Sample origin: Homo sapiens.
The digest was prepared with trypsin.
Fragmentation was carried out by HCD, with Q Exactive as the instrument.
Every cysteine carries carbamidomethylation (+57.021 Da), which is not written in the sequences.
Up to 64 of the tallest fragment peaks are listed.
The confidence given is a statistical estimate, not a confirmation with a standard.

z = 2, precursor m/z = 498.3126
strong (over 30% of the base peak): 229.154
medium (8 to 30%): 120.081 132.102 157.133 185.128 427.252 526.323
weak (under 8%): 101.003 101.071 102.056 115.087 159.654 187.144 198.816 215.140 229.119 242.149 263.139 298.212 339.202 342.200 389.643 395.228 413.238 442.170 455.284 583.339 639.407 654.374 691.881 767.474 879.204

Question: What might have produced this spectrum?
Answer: ALIEVLQPL, probability 99%

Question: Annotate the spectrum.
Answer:
mz,ion
132.102,y1
229.154,y2
185.128,b2
298.212,b3
427.252,b4
526.323,b5
639.407,b6
339.202,y3-H2O
157.133,a2
229.119,int EV
242.149,int LQ
342.200,int IEV
455.284,int LIEV
101.071,Imm-Q
102.056,Imm-E